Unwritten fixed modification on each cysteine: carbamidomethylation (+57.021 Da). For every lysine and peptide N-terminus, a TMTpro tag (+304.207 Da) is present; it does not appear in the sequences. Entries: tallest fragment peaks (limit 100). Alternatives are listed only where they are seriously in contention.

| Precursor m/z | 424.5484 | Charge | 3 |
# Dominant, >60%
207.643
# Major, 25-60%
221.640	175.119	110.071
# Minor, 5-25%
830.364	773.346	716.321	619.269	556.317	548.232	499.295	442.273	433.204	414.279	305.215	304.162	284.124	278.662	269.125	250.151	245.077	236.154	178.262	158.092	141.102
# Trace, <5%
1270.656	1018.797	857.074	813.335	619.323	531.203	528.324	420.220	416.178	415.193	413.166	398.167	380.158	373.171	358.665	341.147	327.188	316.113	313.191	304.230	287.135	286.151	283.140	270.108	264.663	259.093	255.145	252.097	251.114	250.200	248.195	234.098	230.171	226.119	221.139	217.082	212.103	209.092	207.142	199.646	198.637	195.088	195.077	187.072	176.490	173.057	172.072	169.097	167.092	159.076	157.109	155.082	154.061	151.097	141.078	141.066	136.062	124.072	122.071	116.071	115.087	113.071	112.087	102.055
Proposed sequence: HGGPADEER
Probability: 99%
Competing matches: -
Molecular formula: C46[13C]7H83N15[15N]2O19
Precursor error: +0.6 ppm
Cleavages seen: 8 of 8
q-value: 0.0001
From protein: Superoxide dismutase [Cu-Zn] (Sod1, P08228)
Location: 72-80
Organism: Mus musculus
Measured neutral mass: 1270.623 Da
Residues whose order the peaks leave open: none
Identified fragments:
102.055 imm. E
110.071 imm. H
112.087 imm. R-NH3
141.102 PA-CO internal
155.082 GP internal
157.109 y(1)-H2O
158.092 y(1)-NH3
159.076 AD-CO internal
169.097 PA internal
175.119 y(1)
187.072 AD internal
212.103 GGP internal
217.082 DE-CO internal
221.640 b(1)++
226.119 GPA internal
245.077 DE internal
250.151 b(2)++
259.093 EE internal
278.662 b(3)++
283.140 GGPA internal
284.124 PAD internal
286.151 y(2)-H2O
287.135 y(2)-NH3
304.162 y(2)
305.215 whole tag
316.113 ADE internal
327.188 b(4)++
341.147 GPAD internal
358.665 y(6)++
413.166 PADE internal
414.279 a(1)
415.193 y(3)-H2O
416.178 y(3)-NH3
420.220 b(6)++
433.204 y(3)
442.273 b(1)
499.295 b(2)
528.324 a(3)
531.203 y(4)-NH3
548.232 y(4)
556.317 b(3)
619.269 y(5)
716.321 y(6)
773.346 y(7)
813.335 y(8)-NH3
830.364 y(8)

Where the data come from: The sample comes from Mus musculus. The sample: material: heart. Digested with trypsin. Fragmentation by HCD; spectra measured on Orbitrap Fusion Lumos.